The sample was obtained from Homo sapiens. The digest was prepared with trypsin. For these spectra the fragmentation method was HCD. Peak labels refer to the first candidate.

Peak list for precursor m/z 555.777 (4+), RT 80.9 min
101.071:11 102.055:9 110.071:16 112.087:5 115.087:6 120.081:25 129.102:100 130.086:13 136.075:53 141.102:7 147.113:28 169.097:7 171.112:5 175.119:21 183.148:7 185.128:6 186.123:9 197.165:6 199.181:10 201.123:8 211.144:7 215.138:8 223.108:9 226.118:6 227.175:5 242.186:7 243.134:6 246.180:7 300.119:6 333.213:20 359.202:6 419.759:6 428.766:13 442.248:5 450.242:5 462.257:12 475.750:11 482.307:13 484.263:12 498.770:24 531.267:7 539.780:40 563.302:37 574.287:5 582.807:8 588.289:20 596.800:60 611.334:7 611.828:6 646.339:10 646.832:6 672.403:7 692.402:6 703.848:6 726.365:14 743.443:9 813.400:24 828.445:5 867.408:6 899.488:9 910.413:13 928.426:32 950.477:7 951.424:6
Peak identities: 147.113 is y1 +K; 246.180 is y2 +V; 333.213 is y3 +S; 462.257 is y4 +E; 563.302 is y5 +T; 726.365 is y6 +Y; 813.400 is y7 +S; 928.426 is y8 +D; 242.186 is b2 +KL; 692.402 is b6; 475.750 is b8²⁺ +EE; 539.780 is b9²⁺ +Q; 596.800 is b10²⁺ +N; 646.339 is b11²⁺ +V; 703.848 is b12²⁺ +D; 129.102 is y1-H2O; 130.086 is y1-NH3; 910.413 is y8-H2O; 531.267 is b9-NH3²⁺; 588.289 is b10-NH3²⁺; 199.181 is int(LL-CO); 215.138 is int(LE-CO); 227.175 is int(LL); 243.134 is int(LE); 101.071 is Imm-Q; 102.055 is Imm-E; 110.071 is Imm-H; 136.075 is Imm-Y
Peptide: KLLEAHEEQNVDSYTESVK with an M+1 precursor
Confidence: 0.90
Molecular formula: C95H151N25O36
Explained intensity: 66%
Organism: Homo sapiens
Precursor neutral mass: 2219.079 Da (M+1 peak)
Order not fixed by the main ion series: K1-L2, L3-H6